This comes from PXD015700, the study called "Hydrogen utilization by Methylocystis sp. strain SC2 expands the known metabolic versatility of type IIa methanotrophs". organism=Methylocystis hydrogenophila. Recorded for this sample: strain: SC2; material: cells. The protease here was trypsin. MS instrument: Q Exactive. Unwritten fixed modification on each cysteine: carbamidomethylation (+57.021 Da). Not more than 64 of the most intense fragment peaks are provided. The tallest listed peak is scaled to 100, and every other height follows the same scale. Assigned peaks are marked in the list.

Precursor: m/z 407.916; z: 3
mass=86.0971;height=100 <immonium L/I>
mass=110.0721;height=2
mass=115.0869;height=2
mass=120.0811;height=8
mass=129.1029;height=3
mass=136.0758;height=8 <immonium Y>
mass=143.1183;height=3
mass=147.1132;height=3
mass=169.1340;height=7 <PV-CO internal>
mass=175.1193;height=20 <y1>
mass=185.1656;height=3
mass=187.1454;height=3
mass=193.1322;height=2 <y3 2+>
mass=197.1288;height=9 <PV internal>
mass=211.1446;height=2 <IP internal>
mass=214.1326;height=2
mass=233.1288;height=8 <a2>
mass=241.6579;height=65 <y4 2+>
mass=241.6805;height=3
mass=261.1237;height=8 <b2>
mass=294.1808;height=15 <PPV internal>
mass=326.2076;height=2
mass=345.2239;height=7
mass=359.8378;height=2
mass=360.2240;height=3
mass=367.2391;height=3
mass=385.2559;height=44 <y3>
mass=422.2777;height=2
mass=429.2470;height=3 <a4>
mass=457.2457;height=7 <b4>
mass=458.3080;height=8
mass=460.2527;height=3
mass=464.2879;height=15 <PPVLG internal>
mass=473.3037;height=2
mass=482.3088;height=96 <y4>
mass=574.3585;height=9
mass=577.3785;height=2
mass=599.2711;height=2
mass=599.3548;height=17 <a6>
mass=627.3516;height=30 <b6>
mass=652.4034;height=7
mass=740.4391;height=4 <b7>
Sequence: YPPVLGIPPLR (prob. 99%)
Modifications: none
Calculated monoisotopic mass: 1220.7281 Da
Bond coverage: 6 of 10
Order not fixed by the main ion series: Y1-P2, P3-V4, L5-G6, P9-L10